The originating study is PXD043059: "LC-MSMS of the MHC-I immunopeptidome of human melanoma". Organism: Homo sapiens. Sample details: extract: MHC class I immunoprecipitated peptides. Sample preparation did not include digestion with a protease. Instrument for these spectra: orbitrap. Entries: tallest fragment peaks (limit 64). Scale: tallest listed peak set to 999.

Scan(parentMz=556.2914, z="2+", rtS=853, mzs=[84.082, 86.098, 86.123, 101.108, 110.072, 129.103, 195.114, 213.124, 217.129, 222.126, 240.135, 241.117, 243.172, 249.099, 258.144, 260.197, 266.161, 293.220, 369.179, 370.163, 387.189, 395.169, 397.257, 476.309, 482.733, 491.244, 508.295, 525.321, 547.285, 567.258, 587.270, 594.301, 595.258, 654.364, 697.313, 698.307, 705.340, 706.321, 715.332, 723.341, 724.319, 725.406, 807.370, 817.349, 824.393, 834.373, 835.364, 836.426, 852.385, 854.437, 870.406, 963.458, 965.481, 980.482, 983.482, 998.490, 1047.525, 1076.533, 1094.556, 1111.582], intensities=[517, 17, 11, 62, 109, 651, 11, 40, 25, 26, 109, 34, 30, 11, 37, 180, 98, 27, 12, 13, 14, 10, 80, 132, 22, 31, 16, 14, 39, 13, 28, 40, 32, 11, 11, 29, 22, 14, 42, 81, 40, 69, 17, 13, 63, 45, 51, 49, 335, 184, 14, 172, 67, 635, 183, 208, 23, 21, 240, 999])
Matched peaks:
* 260.197 = y2 +KI
* 397.257 = y3 +H
* 525.321 = y4 +Q
* 654.364 = y5 +E
* 725.406 = y6 +A
* 854.437 = y7 +E
* 983.482 = y8 +E
* 258.144 = b2 +KE
* 387.189 = b3 +E
* 587.270 = b5 +AE
* 715.332 = b6 +Q
* 852.385 = b7 +H
* 980.482 = b8 +K
* 243.172 = y2-NH3
* 508.295 = y4-NH3
* 836.426 = y7-H2O
* 965.481 = y8-H2O
* 240.135 = b2-H2O
* 241.117 = b2-NH3
* 369.179 = b3-H2O
* 370.163 = b3-NH3
* 697.313 = b6-H2O
* 698.307 = b6-NH3
* 834.373 = b7-H2O
* 835.364 = b7-NH3
* 963.458 = b8-NH3
* 101.108 = a1
* 824.393 = a7
* 547.285 = p-H2O++
* 1111.582 = p
* 266.161 = internal-HK
* 395.169 = internal-EQH
* 84.082 = immonium K-NH3
* 86.098 = immonium L/I
* 110.072 = immonium H
Plausible peptides:
#1 KEEAEQHKI, confident, 99%
Modified residues: none
Elemental formula: C47H78N14O17
Monoisotopic mass: 1110.5669 Da
Error: +1.2 ppm
Share of listed intensity explained: 71%
Bond coverage: 8 of 8
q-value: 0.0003
Protein match: NF-kappa-B essential modulator (IKBKG, Q9Y6K9)
Location: 285-293
Species: Homo sapiens
Neutral mass: 1110.568 Da
Order taken from the database: none